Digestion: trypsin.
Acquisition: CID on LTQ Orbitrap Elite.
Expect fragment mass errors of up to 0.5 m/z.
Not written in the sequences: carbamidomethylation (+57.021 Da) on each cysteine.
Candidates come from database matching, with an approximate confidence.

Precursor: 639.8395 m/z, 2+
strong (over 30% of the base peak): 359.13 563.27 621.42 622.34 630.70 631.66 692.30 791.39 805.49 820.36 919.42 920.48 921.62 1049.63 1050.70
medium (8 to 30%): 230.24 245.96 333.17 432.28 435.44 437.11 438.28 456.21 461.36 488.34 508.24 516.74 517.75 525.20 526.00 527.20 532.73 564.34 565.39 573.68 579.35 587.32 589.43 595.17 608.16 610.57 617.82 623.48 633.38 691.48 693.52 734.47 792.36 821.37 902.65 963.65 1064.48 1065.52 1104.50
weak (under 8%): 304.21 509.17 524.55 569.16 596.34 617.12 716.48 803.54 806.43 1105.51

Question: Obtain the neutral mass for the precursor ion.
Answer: Take the m/z, subtract 1.00728, multiply what remains by 2, and you get 1277.664 Da.

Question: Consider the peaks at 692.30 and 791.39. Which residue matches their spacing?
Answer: Gap of 99.09 observed, consistent with residue mass 99.07 for valine (V).

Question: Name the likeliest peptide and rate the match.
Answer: TKEEVEQFIR
Estimated probability: 99%

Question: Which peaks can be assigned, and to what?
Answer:
563.27 y4
692.30 y5
791.39 y6
920.48 y7
1049.63 y8
525.20 y8++
589.43 y9++
230.24 b2
359.13 b3
488.34 b4
587.32 b5
716.48 b6
1104.50 b9
569.16 b5-H2O
630.70 prec-H2O++
564.34 y4 isotope
792.36 y6 isotope
921.62 y7 isotope
1050.70 y8 isotope
1105.51 b9 isotope

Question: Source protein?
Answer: Thiol-disulfide isomerase/thioredoxin (HNR31_000601, A0A7W0BZ86), residues 92 to 101.

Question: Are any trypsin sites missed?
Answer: Missed cleavages: 1; C-terminal to K2.

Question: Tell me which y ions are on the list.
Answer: y4, y5, y6, y7, y8 and y9.

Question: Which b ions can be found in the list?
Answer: b2, b3, b4, b5, b6 and b9.